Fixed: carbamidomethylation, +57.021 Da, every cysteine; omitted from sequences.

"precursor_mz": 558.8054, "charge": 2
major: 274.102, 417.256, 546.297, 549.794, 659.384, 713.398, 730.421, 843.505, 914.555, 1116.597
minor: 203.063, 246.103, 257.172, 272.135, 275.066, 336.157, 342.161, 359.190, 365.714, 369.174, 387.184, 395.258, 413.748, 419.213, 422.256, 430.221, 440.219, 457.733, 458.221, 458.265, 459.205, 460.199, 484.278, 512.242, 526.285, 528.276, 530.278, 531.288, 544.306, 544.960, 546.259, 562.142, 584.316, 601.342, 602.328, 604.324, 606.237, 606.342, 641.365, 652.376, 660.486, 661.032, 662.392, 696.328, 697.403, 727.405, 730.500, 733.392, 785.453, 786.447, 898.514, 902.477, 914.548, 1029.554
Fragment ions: 417.256: y3 | 546.297: y4 | 659.384: y5 | 730.421: y6 | 365.714: y6²⁺ | 843.505: y7 | 422.256: y7²⁺ | 914.548: y8 | 1029.554: y9 | 203.063: b2 | 274.102: b3 | 387.184: b4 | 458.221: b5 | 641.365: y5-H2O | 713.398: y6-NH3 | 413.748: y7-NH3²⁺ | 369.174: b4-H2O | 440.219: b5-H2O | 359.190: a4 | 549.794: parent-H2O²⁺ | 1116.597: parent
Top candidate: SDALALENRK, 0.99
Formula: C46H81N15O17; Calculated monoisotopic mass: 1115.5935 Da; Explained intensity: 76%; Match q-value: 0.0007; From protein: Outer membrane protein TolC (SAMN05444388_102476, A0A1M5JCZ8); Termini: one end was not made by the enzyme; Order taken from the database: N8-K10

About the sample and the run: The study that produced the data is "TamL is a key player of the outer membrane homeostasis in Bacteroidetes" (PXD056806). Derived from Flavobacterium johnsoniae. Sample details: medium: CYE medium. The proteins underwent trypsin digestion. MS/MS acquired on timsTOF Pro.